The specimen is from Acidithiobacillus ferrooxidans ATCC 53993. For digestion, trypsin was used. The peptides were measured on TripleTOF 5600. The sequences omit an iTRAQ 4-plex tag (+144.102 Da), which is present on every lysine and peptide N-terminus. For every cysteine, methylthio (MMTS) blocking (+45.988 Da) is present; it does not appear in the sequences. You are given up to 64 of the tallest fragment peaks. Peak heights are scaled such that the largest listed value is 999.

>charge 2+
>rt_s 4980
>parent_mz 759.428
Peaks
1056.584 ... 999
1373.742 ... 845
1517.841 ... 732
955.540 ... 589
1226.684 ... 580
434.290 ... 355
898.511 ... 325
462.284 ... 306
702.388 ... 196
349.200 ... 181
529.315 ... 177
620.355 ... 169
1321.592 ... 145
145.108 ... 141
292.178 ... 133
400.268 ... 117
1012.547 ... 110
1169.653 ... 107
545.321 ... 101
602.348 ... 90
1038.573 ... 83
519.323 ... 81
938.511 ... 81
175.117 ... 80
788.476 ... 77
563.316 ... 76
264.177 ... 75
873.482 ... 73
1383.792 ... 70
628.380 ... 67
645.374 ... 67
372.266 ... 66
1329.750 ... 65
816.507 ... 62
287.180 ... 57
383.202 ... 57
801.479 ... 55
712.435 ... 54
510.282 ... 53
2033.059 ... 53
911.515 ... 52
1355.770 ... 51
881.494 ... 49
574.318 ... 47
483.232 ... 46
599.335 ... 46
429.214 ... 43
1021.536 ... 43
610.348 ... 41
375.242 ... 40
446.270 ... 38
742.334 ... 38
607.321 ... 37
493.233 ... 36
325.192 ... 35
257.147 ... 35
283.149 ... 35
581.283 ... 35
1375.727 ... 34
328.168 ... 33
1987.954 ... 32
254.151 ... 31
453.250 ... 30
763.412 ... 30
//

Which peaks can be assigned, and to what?
175.117 -> y1 +R; 375.242 -> y3 +TV; 446.270 -> y4 +A; 645.374 -> y6 +AQ; 702.388 -> y7 +G; 898.511 -> y9 +PV; 955.540 -> y10 +G; 1056.584 -> y11 +T; 1169.653 -> y12 +I; 1226.684 -> y13 +G; 292.178 -> b1 +F; 349.200 -> b2 +G; 462.284 -> b3 +I; 620.355 -> b5 +TG; 873.482 -> b8 +PVG; 881.494 -> y9-NH3; 938.511 -> y10-NH3; 1038.573 -> y11-H2O; 545.321 -> b4-H2O; 602.348 -> b5-H2O; 434.290 -> a3; 254.151 -> internal-GPV; 145.108 -> tag ion

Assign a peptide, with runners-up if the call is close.
FGITGPVGAQATVR [0.99]

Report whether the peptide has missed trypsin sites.
No missed sites.

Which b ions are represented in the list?
b1, b2, b3, b5 and b8.

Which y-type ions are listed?
y1, y3, y4, y6, y7, y9, y10, y11, y12 and y13.